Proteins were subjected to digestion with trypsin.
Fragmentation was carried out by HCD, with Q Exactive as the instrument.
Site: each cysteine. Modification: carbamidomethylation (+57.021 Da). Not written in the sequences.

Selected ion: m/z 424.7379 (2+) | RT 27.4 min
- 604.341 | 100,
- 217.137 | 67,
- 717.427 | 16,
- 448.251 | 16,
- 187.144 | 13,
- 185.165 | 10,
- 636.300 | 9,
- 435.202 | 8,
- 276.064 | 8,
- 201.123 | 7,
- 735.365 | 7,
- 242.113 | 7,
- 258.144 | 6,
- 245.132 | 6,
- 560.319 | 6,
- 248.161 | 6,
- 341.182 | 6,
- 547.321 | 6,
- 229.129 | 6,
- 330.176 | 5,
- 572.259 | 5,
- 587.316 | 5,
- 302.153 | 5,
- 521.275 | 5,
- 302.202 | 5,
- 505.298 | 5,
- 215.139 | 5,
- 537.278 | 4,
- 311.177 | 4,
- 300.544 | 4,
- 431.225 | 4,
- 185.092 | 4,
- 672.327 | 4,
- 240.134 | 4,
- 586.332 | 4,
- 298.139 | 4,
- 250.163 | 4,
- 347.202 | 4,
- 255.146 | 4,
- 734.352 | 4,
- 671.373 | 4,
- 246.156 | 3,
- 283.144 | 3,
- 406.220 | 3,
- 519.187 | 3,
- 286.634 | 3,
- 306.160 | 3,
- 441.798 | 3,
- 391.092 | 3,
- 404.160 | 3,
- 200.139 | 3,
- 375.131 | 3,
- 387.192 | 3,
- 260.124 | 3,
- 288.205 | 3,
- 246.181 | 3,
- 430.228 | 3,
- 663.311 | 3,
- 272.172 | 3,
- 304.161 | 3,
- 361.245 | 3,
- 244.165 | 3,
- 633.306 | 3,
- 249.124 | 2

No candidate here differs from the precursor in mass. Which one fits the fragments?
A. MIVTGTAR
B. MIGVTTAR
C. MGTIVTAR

MIGVTTAR, candidate B. Matches among the b and y ions: 5 for A, 8 for B and 3 for C.

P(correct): 99%
Interpreted peaks:
- y6, 604.341
- a2, 217.137
- y7, 717.427
- y4, 448.251
- internal VT, 201.123
- internal GVT, 258.144
- b2, 245.132
- y5, 547.321
- y2-NH3, 229.129
- y3-NH3, 330.176
- y6-NH3, 587.316
- b3, 302.153
- y4-NH3, 431.225
- internal GVT-H2O, 240.134
- y6-H2O, 586.332
- y3, 347.202
- y2, 246.156
Probably mixed in: LVDCLTK (2+), giving y2 248.161, y3 361.245, y4 521.275, y5 636.300, y6 735.365